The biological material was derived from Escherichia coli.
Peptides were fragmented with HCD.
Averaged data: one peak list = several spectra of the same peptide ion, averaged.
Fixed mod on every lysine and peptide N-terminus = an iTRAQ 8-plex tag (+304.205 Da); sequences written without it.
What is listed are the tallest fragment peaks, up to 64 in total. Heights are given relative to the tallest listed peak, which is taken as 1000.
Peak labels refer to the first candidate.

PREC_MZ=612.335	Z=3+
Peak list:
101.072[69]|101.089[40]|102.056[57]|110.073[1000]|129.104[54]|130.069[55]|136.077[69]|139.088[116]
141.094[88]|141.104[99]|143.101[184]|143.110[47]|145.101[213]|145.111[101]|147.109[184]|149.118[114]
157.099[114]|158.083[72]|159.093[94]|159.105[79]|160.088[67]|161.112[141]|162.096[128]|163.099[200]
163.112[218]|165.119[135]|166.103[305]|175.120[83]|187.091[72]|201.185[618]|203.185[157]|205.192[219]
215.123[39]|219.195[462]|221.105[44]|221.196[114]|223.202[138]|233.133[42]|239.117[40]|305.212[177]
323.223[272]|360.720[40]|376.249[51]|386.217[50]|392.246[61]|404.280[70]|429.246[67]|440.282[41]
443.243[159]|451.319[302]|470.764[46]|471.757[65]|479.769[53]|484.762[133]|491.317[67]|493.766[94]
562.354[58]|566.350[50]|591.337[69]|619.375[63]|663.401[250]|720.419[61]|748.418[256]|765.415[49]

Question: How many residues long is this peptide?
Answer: Number of residues: 11.

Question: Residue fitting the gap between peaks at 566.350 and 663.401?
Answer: They sit 97.051 apart, and that matches proline (P) (residue mass 97.053).

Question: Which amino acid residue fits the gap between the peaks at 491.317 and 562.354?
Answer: The spacing of 71.037 matches alanine (A), whose residue mass is 71.037.

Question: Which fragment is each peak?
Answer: 451.319 [y1], 566.350 [y2], 663.401 [y3], 392.246 [b1], 491.317 [b2], 562.354 [b3], 619.375 [b4], 748.418 [b5], 443.243 [b6²⁺], 493.766 [b7²⁺], 484.762 [b7-H2O²⁺], 720.419 [a5], 102.056 [immonium E], 110.073 [immonium H], 159.093 [immonium W], 305.212 [tag ion]

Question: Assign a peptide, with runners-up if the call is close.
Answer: {"SVAGEHTWPDK": "99%"}

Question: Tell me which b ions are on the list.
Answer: b1, b2, b3, b4, b5, b6 and b7.

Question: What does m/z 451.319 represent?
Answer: That peak, m/z 451.319, is y1: the last residue (K), charge 1+.

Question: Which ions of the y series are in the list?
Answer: y1, y2 and y3.